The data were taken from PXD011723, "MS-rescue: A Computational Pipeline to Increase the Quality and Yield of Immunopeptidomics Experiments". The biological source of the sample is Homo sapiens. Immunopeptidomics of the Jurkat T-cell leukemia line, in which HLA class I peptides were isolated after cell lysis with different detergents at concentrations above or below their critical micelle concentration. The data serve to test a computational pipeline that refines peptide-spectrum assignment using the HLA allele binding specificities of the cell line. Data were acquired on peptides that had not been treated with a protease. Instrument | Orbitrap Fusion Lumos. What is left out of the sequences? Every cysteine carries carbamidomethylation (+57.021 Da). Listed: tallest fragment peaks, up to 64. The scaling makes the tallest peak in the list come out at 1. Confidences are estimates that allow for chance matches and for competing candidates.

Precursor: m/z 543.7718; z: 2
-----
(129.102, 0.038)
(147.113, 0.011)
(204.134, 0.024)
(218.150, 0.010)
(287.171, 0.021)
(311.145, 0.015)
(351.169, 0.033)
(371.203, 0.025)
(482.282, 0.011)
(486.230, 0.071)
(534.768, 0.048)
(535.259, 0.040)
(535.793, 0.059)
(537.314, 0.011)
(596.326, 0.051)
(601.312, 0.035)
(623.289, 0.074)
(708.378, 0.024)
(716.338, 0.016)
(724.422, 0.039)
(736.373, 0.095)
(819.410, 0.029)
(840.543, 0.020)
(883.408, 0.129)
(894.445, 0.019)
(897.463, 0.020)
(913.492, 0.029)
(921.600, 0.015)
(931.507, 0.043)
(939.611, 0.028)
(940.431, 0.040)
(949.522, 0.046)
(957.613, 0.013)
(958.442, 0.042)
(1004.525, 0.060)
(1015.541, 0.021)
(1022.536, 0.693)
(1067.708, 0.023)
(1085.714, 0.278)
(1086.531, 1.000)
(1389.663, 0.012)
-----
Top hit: RVDDHLM(ox)GK
P(correct): 99%
PTMs: oxidation on M7
Elemental formula: C44H75N15O15S
Calculated monoisotopic mass: 1085.5288 Da
Explained intensity: 53%
Cleavages seen: 6 of 8
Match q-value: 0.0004
Protein's organism: Homo sapiens
Residues the ladder does not order: R1-D3
Marked peaks:
p 1086.531
b7 883.408
b6 736.373
b5 623.289
b4 486.230
p-H2O 2+ 534.768
p-NH3 2+ 535.259
b8 940.431
y1-H2O 129.102
y5 601.312
y3 351.169
b7-CH4SO 819.410
b3 371.203
a6 708.378
y2 204.134
y3-CH4SO 287.171
y6 716.338
y1 147.113
y5-CH4SO 537.314